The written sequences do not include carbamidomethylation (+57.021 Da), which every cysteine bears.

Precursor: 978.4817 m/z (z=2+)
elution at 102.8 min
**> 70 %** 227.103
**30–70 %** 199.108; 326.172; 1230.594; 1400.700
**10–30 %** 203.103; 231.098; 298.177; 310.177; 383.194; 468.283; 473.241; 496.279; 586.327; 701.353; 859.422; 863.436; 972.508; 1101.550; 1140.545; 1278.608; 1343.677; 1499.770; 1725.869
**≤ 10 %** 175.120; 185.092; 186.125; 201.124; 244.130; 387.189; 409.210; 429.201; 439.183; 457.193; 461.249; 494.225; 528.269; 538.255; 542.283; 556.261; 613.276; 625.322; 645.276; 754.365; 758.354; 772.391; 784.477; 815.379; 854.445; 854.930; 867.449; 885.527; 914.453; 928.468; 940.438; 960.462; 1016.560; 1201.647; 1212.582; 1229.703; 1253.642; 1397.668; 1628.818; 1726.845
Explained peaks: 310.177 [y2 +YK] | 473.241 [y3 +Y] | 586.327 [y4 +I] | 701.353 [y5 +D] | 772.391 [y6 +A] | 859.422 [y7 +S] | 972.508 [y8 +L] | 1101.550 [y9 +E] | 1230.594 [y10 +E] | 1343.677 [y11 +I] | 1400.700 [y12 +G] | 1499.770 [y13 +V] | 1628.818 [y14 +E] | 1725.869 [y15 +P] | 863.436 [y15++] | 231.098 [b2 +TE] | 457.193 [b4 +PE] | 556.261 [b5 +V] | 1212.582 [y10-H2O] | 854.930 [y15-NH3++] | 439.183 [b4-H2O] | 538.255 [b5-H2O] | 203.103 [a2] | 429.201 [a4] | 528.269 [a5] | 199.108 [EP-CO internal] | 201.124 [LS internal] | 227.103 [EP internal] | 326.172 [PEV internal] | 383.194 [PEVG internal] | 387.189 [LSAD internal] | 496.279 [PEVGI internal] | 625.322 [PEVGIE internal]
Peptide matches:
#1 TEPEVGIEELSADIYYK, near certain
PTMs: none
Elemental formula: C88H134N18O32
Precursor error: +3.9 ppm
Bond coverage: 14 of 16
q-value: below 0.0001
Organism: Bombyx mori
Order taken from the database: T1-E2, Y16-K17

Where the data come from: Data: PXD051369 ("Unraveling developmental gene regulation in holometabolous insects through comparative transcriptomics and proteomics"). Derived from Bombyx mori. Recorded for this sample: material: whole animal; time: pupa, day 3 post-pupation; stage: pupa. Cleavage enzyme: trypsin. Fragmentation by HCD; spectra measured on Orbitrap Exploris 480.